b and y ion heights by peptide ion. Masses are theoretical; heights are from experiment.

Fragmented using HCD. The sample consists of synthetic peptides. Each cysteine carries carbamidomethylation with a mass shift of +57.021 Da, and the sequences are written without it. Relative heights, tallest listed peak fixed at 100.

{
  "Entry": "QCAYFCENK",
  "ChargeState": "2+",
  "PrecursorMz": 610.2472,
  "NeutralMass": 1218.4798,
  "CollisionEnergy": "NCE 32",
  "peakList": [[147.113, 16, "y1"], [261.156, 48, "y2"], [289.096, 22, "b2"], [349.152, 2, "y5++"], [360.134, 11, "b3"], [390.198, 18, "y3"], [430.684, 4, "y6++"], [523.197, 4, "b4"], [546.218, 2, "y8++"], [550.229, 70, "y4"], [670.265, 2, "b5"], [697.297, 100, "y5"], [830.296, 1, "b6"], [860.361, 51, "y6"], [931.398, 60, "y7"], [959.339, 1, "b7"], [1073.381, 3, "b8"], [1091.428, 10, "y8"]]
}

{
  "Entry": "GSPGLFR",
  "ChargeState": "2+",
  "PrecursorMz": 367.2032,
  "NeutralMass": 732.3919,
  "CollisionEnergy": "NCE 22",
  "peakList": [[145.061, 4, "b2"], [175.119, 1, "y1"], [295.176, 100, "y5++"], [299.135, 1, "b4"], [322.187, 1, "y2"], [412.219, 1, "b5"], [435.271, 2, "y3"], [492.293, 11, "y4"], [589.346, 17, "y5"]]
}

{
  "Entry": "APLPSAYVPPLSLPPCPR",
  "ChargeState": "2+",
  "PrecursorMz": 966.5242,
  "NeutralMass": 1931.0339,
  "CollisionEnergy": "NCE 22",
  "peakList": [[169.097, 5, "b2"], [282.181, 4, "b3"], [466.266, 4, "b5"], [537.303, 7, "b6"], [567.310, 6, "y10++"], [626.308, 21, "y5"], [700.366, 9, "b7"], [799.435, 59, "b8"], [825.937, 35, "y15++"], [826.424, 39, "y7"], [882.479, 14, "y16++"], [1133.614, 100, "y10"], [1232.682, 10, "y11"], [1306.741, 7, "b13"], [1395.745, 8, "y12"], [1650.867, 6, "y15"]]
}

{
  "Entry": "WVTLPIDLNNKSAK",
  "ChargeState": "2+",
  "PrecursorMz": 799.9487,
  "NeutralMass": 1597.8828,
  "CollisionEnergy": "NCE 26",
  "peakList": [[147.113, 3, "y1"], [218.150, 1, "y2"], [286.155, 27, "b2"], [305.182, 4, "y3"], [387.203, 39, "b3"], [433.277, 1, "y4"], [500.287, 9, "b4"], [547.320, 1, "y5"], [550.309, 29, "y10++"], [597.340, 1, "b5"], [606.851, 14, "y11++"], [657.375, 31, "y12++"], [661.363, 3, "y6"], [706.909, 6, "y13++"], [710.424, 1, "b6"], [774.447, 6, "y7"], [825.451, 2, "b7"], [889.474, 6, "y8"], [1002.558, 4, "y9"], [1099.611, 100, "y10"], [1212.695, 8, "y11"], [1294.715, 1, "b11"], [1313.742, 21, "y12"], [1412.811, 1, "y13"], [1452.785, 1, "b13"]]
}

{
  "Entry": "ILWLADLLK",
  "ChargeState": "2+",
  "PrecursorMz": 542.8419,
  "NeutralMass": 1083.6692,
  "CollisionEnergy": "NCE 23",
  "peakList": [[147.113, 2, "y1"], [227.175, 45, "b2"], [260.197, 1, "y2"], [373.281, 1, "y3"], [413.255, 12, "b3"], [429.758, 24, "y7++"], [486.300, 6, "y8++"], [488.308, 3, "y4"], [526.339, 3, "b4"], [559.345, 18, "y5"], [597.376, 1, "b5"], [672.429, 24, "y6"], [712.403, 2, "b6"], [825.487, 1, "b7"], [858.508, 100, "y7"], [938.571, 1, "b8"], [971.592, 10, "y8"]]
}

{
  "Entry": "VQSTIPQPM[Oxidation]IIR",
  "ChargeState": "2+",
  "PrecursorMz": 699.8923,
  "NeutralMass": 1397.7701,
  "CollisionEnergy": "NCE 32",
  "peakList": [[175.119, 5, "y1"], [228.134, 35, "b2"], [288.203, 2, "y2"], [315.166, 7, "b3"], [401.287, 1, "y3"], [416.214, 5, "b4"], [435.747, 7, "y7++"], [492.289, 1, "y8++"], [529.298, 2, "b5"], [645.375, 9, "y5"], [773.434, 2, "y6"], [870.487, 100, "y7"], [983.571, 6, "y8"], [1084.618, 6, "y9"], [1171.650, 22, "y10"]]
}

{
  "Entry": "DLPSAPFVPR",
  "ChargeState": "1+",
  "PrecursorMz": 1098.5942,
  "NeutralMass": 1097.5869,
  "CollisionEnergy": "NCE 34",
  "peakList": [[175.119, 4, "y1"], [229.118, 2, "b2"], [272.172, 15, "y2"], [326.171, 2, "b3"], [371.240, 3, "y3"], [413.203, 1, "b4"], [484.240, 4, "b5"], [518.309, 1, "y4"], [615.361, 12, "y5"], [686.398, 5, "y6"], [728.361, 2, "b7"], [773.430, 1, "y7"], [827.430, 6, "b8"], [870.483, 10, "y8"], [983.567, 100, "y9"]]
}

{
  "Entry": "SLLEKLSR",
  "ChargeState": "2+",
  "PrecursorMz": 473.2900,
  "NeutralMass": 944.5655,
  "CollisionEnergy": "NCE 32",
  "peakList": [[175.119, 8, "y1"], [201.123, 54, "b2"], [252.169, 4, "y4++"], [262.151, 10, "y2"], [314.207, 12, "b3"], [316.690, 4, "y5++"], [373.232, 58, "y6++"], [375.235, 27, "y3"], [429.774, 16, "y7++"], [443.250, 2, "b4"], [503.330, 59, "y4"], [571.345, 1, "b5"], [632.373, 90, "y5"], [684.429, 2, "b6"], [745.457, 100, "y6"], [771.461, 1, "b7"], [858.541, 1, "y7"]]
}

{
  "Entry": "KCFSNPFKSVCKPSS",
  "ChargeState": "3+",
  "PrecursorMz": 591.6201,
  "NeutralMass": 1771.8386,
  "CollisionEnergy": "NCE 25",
  "peakList": [[106.050, 1, "y1"], [289.133, 20, "b2"], [290.135, 44, "y3"], [367.668, 9, "b6++"], [382.684, 4, "y7++"], [418.230, 6, "y4"], [436.201, 3, "b3"], [446.731, 11, "y8++"], [505.250, 4, "b8++"], [548.766, 8, "b9++"], [568.792, 10, "y10++"], [578.260, 17, "y5"], [598.300, 7, "b10++"], [637.276, 32, "b5"], [669.330, 6, "y12++"], [677.329, 9, "y6"], [678.315, 10, "b11++"], [742.363, 42, "b12++"], [742.864, 53, "y13++"], [764.361, 50, "y7"], [822.879, 100, "y14++"], [881.397, 30, "b7"], [892.456, 21, "y8"], [1009.492, 6, "b8"], [1195.593, 3, "b10"]]
}

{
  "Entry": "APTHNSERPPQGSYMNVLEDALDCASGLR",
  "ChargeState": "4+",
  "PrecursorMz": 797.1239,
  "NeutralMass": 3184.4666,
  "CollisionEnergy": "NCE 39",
  "peakList": [[169.097, 25, "b2"], [175.119, 73, "y1"], [261.127, 5, "b5++"], [270.145, 7, "b3"], [288.203, 10, "y2"], [345.224, 27, "y3"], [407.204, 15, "b4"], [432.257, 45, "y4"], [446.221, 4, "y8++"], [503.294, 32, "y5"], [521.247, 11, "b5"], [608.279, 10, "b6"], [608.297, 10, "b11++"], [636.808, 9, "b12++"], [663.324, 91, "y6"], [680.324, 29, "b13++"], [737.321, 7, "b7"], [761.855, 57, "b14++"], [778.351, 100, "y7"], [827.376, 38, "b15++"], [884.397, 93, "b16++"], [891.435, 50, "y8"], [893.422, 35, "b8"], [933.931, 30, "b17++"], [962.472, 30, "y9"], [1077.499, 30, "y10"], [1206.542, 27, "y11"], [1319.626, 9, "y12"]]
}